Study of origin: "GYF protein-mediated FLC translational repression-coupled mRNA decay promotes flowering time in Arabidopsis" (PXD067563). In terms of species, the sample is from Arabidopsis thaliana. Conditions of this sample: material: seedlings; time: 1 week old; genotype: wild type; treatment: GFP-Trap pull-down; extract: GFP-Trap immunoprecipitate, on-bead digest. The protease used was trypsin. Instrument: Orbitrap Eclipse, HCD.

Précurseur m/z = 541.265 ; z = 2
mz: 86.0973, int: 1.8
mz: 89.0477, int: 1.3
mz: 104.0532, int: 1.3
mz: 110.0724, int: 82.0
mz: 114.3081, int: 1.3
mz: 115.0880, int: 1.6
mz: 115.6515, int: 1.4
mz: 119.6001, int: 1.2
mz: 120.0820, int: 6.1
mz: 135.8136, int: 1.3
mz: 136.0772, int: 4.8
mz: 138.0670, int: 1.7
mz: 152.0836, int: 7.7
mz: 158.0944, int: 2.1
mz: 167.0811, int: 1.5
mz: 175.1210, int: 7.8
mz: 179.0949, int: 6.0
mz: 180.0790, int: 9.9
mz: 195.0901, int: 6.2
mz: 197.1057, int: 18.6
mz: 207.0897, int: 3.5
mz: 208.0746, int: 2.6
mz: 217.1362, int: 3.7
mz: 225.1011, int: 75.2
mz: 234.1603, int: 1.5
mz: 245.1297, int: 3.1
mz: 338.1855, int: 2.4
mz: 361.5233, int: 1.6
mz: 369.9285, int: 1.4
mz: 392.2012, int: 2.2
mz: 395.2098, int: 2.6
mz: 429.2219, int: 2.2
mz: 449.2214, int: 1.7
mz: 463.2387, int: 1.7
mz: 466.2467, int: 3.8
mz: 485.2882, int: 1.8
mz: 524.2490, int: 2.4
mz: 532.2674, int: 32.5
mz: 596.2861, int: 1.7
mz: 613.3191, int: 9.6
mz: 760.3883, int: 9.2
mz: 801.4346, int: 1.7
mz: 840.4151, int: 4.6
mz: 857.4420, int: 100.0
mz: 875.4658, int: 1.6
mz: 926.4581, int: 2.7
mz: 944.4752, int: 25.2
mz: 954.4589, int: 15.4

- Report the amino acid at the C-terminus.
  Arginine, R.

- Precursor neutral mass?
  1080.515 Da. Working: subtract the proton mass 1.00728 from the m/z, then multiply by 2.

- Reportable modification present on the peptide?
  No, none.

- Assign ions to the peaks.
  y1 +R	175.1210
y2 +Y	338.1855
y3 +G	395.2098
y4 +A	466.2467
y5 +F	613.3191
y6 +F	760.3883
y7 +P	857.4420
y7++	429.2219
y8 +S	944.4752
b2 +HS	225.1011
y1-NH3	158.0944
y4-NH3	449.2214
y5-NH3	596.2861
y7-NH3	840.4151
y8-H2O	926.4581
b2-H2O	207.0897
a2	197.1057
precursor-H2O++	532.2674
PF-CO internal	217.1362
PF internal	245.1297
PFF internal	392.2012
PFFA internal	463.2387
Imm-H	110.0724
Imm-F	120.0820
Imm-Y	136.0772

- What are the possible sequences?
  #1 HSPFFAGYR [99%]

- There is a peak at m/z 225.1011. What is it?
  The signal at m/z 225.1011 corresponds to b2, namely the first 2 residues (HS), charge 1+.

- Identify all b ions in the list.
  b2.